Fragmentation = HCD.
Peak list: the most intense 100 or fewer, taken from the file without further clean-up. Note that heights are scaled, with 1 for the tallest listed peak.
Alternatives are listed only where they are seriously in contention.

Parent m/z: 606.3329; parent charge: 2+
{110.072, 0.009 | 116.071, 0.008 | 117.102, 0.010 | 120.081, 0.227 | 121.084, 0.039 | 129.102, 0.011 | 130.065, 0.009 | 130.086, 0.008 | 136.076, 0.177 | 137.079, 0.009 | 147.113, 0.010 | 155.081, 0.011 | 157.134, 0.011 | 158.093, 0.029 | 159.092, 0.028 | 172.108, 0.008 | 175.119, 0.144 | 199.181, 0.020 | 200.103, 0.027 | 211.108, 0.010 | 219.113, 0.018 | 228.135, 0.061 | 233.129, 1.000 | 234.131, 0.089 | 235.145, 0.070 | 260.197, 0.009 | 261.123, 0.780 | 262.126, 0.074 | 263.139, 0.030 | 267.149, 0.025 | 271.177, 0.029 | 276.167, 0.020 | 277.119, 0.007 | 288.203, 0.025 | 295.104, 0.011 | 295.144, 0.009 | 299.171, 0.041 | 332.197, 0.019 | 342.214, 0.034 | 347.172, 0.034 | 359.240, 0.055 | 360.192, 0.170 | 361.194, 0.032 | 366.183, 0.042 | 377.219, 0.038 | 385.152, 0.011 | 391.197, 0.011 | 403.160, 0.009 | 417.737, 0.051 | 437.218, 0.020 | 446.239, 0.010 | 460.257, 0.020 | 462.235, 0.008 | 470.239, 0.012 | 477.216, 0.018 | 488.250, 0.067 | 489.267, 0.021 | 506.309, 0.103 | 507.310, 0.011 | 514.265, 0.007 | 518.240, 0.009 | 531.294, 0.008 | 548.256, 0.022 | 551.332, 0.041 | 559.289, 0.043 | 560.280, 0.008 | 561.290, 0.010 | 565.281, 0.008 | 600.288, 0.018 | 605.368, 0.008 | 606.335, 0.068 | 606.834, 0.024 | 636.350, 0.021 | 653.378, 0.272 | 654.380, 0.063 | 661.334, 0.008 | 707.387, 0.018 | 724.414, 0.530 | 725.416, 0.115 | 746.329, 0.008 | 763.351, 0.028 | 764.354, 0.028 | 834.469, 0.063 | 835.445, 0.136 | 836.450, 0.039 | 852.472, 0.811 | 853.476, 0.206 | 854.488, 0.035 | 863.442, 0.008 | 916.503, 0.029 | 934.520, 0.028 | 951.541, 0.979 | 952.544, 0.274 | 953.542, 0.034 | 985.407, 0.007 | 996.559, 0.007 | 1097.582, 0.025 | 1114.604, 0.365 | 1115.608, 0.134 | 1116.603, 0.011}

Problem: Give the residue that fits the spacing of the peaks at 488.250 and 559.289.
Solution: The residue matching the gap of 71.039 is alanine (A), residue mass 71.037.

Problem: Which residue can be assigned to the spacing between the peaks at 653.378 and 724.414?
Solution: The interval measures 71.036 and matches alanine (A), residue mass 71.037.

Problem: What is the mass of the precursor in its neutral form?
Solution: 1210.651 Da, obtained as 2 × (m/z − 1.00728).

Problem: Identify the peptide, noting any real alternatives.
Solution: PYVQAFFALR, near certain, 99%

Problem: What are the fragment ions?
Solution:
120.081: immonium F
121.084: immonium F 13C
136.076: immonium Y
137.079: immonium Y 13C
158.093: y1-17
172.108: internal QA-28
175.119: y1
200.103: internal QA
219.113: internal AF
228.135: internal VQ
233.129: a2
234.131: a2 13C
235.145: internal YV-28
261.123: b2
262.126: b2 13C
263.139: internal YV
267.149: internal FF-28
271.177: y2-17
288.203: y2
295.144: internal FF
299.171: internal VQA
332.197: a3
342.214: y3-17
347.172: internal QAF
359.240: y3
360.192: b3
361.194: b3 13C
366.183: internal AFF
391.197: internal YVQ
437.218: internal AFFA
446.239: internal VQAF
460.257: a4
462.235: internal YVQA
470.239: b4-18
488.250: b4
506.309: y4
507.310: y4 13C
531.294: a5
559.289: b5
606.335: precursor^2
606.834: precursor^2 13C
636.350: y5-17
653.378: y5
654.380: y5 13C
707.387: y6-17
724.414: y6
725.416: y6 13C
835.445: y7-17
836.450: y7-17 13C
852.472: y7
853.476: y7 13C
934.520: y8-17
951.541: y8
952.544: y8 13C
953.542: y8 13C2
1097.582: y9-17
1114.604: y9
1115.608: y9 13C
1116.603: y9 13C2